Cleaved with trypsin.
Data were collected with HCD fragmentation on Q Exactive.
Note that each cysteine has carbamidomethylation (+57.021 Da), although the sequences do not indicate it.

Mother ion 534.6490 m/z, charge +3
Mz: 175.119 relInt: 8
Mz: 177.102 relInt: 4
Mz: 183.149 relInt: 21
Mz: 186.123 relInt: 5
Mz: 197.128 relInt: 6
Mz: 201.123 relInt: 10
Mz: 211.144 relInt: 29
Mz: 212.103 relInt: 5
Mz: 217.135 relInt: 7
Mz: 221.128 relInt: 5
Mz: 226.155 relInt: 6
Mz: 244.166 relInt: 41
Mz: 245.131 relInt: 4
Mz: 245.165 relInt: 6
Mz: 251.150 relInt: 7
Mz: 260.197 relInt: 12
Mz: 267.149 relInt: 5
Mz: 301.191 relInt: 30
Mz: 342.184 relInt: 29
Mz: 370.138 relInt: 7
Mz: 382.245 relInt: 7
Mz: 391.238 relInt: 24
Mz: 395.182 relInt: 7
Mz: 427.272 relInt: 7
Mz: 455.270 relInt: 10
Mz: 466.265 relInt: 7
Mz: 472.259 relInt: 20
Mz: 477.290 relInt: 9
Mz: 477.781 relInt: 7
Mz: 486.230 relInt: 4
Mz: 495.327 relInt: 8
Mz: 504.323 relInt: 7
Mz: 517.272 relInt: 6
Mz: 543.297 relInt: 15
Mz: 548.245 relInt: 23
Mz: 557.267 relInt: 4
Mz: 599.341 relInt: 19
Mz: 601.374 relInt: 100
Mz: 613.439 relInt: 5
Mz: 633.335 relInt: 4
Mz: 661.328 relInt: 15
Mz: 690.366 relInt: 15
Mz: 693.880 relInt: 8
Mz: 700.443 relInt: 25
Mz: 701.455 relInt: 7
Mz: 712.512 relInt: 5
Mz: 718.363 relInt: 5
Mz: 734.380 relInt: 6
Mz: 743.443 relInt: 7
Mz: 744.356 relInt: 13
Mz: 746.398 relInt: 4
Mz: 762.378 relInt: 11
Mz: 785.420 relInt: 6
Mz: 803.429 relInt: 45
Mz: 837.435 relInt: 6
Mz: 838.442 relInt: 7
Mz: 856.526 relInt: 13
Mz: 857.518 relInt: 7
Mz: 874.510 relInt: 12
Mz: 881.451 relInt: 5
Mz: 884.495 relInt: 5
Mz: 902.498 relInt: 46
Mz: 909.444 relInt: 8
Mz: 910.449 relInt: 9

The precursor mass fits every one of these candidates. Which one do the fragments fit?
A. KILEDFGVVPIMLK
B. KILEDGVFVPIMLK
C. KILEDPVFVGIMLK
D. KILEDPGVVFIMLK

Option A: KILEDFGVVPIMLK. b and y ions matched to peaks: 10 for A, 8 for B, 4 for C and 4 for D.

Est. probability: 0.99
Labelled peaks: 260.197 is y(2), 391.238 is y(3), 504.323 is y(4), 601.374 is y(5), 301.191 is y(5)++, 700.443 is y(6), 856.526 is y(8), 599.341 is b(5), 803.429 is b(7), 902.498 is b(8), 785.420 is b(7)-H2O, 884.495 is b(8)-H2O, 183.149 is internal-PI-CO, 197.128 is internal-VP, 211.144 is internal-PI, 217.135 is internal-IM-CO, 245.131 is internal-IM, 342.184 is internal-PIM, 455.270 is internal-PIML